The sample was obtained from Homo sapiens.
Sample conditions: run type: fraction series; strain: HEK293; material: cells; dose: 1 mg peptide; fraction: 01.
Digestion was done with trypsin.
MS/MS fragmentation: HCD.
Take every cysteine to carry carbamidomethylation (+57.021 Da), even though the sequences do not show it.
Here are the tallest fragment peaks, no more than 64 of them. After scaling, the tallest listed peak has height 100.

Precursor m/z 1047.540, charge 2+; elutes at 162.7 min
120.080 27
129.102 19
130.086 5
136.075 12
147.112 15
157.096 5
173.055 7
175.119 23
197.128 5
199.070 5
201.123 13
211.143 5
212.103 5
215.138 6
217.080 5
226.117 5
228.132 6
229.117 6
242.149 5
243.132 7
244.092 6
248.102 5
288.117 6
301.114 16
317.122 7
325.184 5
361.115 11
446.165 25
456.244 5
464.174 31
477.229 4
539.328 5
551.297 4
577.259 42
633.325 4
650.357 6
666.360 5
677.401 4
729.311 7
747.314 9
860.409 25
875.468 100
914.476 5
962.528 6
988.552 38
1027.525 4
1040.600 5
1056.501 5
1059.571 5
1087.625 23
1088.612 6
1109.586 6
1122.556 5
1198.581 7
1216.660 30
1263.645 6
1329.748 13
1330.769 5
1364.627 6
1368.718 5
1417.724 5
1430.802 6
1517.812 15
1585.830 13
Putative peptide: (carb)-GFSELSTLEVLPQVYNVR [99%]
Theoretical neutral mass: 2093.0793 Da
Cleavages seen: 12 of 17
Peak labels: 120.08 is immonium F; 136.08 is immonium Y; 175.12 is y1+; 197.13 is int. TL-H2O; 199.07 is int. SE-H2O; 201.12 is int. LS; 211.14 is int. LP; 215.14 is int. TL; 217.08 is int. SE; 226.12 is int. PQ; 228.13 is int. QV; 229.12 is int. EV; 243.13 is int. EL; 248.10 is b2+; 317.12 is b3-H2O+; 325.18 is int. PQV; 446.17 is b4-H2O+; 464.17 is b4+; 477.23 is int. FSEL; 551.30 is y4+; 577.26 is b5+; 633.33 is y5-NH3+; 650.36 is y5+; 860.41 is b8-H2O+; 875.47 is y7+; 988.55 is y8+; 1087.63 is y9+; 1216.66 is y10+; 1329.75 is y11+; 1430.80 is y12+; 1517.81 is y13+